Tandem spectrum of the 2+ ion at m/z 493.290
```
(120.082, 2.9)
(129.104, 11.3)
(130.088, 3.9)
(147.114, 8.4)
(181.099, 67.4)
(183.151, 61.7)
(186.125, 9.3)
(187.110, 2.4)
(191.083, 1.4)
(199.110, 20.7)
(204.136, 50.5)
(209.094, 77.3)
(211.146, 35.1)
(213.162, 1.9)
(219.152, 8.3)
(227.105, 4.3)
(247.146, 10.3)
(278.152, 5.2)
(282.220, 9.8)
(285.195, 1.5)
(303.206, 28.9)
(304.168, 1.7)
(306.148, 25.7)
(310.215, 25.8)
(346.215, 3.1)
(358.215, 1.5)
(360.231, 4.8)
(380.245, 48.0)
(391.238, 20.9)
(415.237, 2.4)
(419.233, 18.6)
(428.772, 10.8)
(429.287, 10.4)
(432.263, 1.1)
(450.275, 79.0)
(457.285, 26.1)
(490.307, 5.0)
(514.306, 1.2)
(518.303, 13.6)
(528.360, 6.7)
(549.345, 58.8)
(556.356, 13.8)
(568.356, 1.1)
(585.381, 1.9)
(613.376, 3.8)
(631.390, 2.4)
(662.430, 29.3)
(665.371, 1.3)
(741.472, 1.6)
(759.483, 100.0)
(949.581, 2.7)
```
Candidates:
#1 EPPLVFVGK | very strong
Modifications: none
Share of listed intensity explained: 85%
Bonds covered: 8 of 8
Protein: Cytosol aminopeptidase (LAP3, P28838)
Protein positions: 274-282
Organism: Homo sapiens
Neutral mass: 984.565 Da
Residues whose order the peaks leave open: none
Annotated peaks:
120.082,imm. F
129.104,y1-H2O
130.088,y1-NH3
147.114,y1
183.151,internal PL-CO
186.125,y2-H2O
187.110,y2-NH3
199.110,a2
204.136,y2
209.094,b2-H2O
211.146,internal PL
213.162,internal LV
219.152,internal VF-CO
227.105,b2
247.146,internal VF
285.195,y3-H2O
303.206,y3
304.168,internal FVG
306.148,b3-H2O
310.215,internal PLV
346.215,internal VFV
360.231,internal LVF
380.245,y7²⁺
419.233,b4-H2O
428.772,y8²⁺
432.263,y4-H2O
450.275,y4
457.285,internal PLVF
518.303,b5-H2O
549.345,y5
556.356,internal PLVFV
613.376,internal PLVFVG
662.430,y6
665.371,b6-H2O
759.483,y7

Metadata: Sampled organism(s): Homo sapiens. Peptide fragmentation: HCD.